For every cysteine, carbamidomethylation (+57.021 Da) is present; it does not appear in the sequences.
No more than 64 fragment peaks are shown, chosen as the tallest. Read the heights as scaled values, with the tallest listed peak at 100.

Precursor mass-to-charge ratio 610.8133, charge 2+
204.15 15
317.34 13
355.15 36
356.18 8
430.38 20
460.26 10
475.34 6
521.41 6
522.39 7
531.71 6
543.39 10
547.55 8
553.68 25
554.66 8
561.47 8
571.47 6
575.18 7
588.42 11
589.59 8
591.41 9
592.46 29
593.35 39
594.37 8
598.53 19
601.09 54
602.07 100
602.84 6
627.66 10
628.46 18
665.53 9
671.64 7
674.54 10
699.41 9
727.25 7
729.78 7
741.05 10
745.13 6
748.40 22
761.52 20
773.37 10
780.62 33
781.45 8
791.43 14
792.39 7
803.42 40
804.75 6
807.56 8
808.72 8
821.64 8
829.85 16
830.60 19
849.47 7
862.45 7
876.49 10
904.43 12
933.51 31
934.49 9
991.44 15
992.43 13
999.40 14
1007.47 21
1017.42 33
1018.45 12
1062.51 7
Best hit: TGEGDSMILIGK (99%)
Chemical formula: C51H89N13O19S; Theoretical neutral mass: 1219.6118 Da; Bonds covered: 9 of 11; Protein match: Glycine-rich domain-containing protein 1 (CGI_10000334, K1QZR8); Precursor neutral mass: 1219.612 Da
Fragment matches:
y2 204.15
y3 317.34
y4 430.38
y5 543.39
y6 674.54
y7 761.52
y8 876.49
y9 933.51
y10 1062.51
b5 460.26
b8 791.43
b9 904.43
b10 1017.42
b8-H2O 773.37
precursor-H2O²⁺ 602.07
b8 iso1 792.39
y9 iso1 934.49
b10 iso1 1018.45

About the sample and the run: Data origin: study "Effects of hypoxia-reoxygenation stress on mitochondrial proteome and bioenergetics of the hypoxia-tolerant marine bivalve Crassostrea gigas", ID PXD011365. Taxonomy: Magallana gigas. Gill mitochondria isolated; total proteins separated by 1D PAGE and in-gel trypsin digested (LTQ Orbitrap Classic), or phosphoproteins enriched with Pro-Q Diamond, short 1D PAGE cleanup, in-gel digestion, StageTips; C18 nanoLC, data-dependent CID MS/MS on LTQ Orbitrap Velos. Recorded for this sample: material: gill mitochondria; extract: phosphoprotein-enriched mitochondrial proteins. Proteolytic enzyme: trypsin. MS2 resolution: low (0.5 m/z tolerance).